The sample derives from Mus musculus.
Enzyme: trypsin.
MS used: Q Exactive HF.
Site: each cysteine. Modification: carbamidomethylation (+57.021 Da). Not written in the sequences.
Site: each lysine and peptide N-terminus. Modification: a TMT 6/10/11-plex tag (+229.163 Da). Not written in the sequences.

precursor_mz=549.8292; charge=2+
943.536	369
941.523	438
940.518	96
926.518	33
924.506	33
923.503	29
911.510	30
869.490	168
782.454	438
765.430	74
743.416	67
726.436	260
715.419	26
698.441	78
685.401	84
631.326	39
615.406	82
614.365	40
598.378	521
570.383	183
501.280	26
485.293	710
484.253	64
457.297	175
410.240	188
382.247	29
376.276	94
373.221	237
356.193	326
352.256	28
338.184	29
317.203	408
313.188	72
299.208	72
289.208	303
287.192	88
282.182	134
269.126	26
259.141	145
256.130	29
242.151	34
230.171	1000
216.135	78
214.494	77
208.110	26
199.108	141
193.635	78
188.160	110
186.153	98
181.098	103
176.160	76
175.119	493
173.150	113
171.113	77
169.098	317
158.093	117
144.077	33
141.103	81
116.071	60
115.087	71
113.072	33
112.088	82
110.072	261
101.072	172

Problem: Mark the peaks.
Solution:
| m/z | ion |
|---|---|
| 175.119 | y1 |
| 373.221 | y3 |
| 501.280 | y4 |
| 614.365 | y5 |
| 685.401 | y6 |
| 782.454 | y7 |
| 317.203 | b1 |
| 485.293 | b3 |
| 598.378 | b4 |
| 726.436 | b5 |
| 158.093 | y1-NH3 |
| 259.141 | y2-NH3 |
| 356.193 | y3-NH3 |
| 484.253 | y4-NH3 |
| 765.430 | y7-NH3 |
| 289.208 | a1 |
| 457.297 | a3 |
| 570.383 | a4 |
| 698.441 | a5 |
| 141.103 | int(PA-CO) |
| 169.098 | int(PA) |
| 171.113 | int(PT-CO) |
| 181.098 | int(PT-H2O) |
| 199.108 | int(PT) |
| 242.151 | int(LQ) |
| 282.182 | int(PAL) |
| 313.188 | int(ALQ) |
| 410.240 | int(PALQ) |
| 101.072 | imm Q |
| 112.088 | imm R-NH3 |
| 230.171 | cleaved tag |

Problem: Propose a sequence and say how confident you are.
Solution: SPALQPTR (99%)

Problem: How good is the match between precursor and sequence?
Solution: The error is +3.9 ppm, given a calculated m/z of 549.8271.

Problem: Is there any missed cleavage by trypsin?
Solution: None were missed.